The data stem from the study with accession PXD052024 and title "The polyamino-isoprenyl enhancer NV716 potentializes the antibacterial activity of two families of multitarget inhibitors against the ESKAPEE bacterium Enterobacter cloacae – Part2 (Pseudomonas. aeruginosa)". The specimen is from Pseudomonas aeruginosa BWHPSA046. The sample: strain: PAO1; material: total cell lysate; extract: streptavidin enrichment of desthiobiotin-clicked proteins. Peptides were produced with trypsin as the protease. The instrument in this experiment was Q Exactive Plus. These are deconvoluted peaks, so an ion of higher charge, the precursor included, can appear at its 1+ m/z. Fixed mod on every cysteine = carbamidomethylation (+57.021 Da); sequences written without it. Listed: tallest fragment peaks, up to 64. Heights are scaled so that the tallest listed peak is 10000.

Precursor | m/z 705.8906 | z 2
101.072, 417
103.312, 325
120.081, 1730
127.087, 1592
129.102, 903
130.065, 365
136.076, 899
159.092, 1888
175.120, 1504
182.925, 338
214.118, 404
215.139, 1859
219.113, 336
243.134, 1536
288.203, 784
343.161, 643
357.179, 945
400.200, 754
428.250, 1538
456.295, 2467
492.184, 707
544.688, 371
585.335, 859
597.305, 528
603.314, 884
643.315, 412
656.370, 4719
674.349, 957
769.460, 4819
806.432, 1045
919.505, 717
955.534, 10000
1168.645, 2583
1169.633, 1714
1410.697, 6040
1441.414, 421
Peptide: LEGGVWLAEPIAR (firm)
Precursor error: -0.0 ppm
From protein: 3-methyl-2-oxobutanoate hydroxymethyltransferase 2 (panB2, Q9HV70)
Residues: 113-125
Labelled peaks: y8 at 955.534; y7 at 769.460; y6 at 656.370; y11 at 1168.645; y4 at 456.295; Imm-W at 159.092; a2 at 215.139; b2 at 243.134; y1 at 175.120; b4 at 357.179; y5 at 585.335; internal GGVW at 400.200; internal EGGV at 343.161; internal GGV at 214.118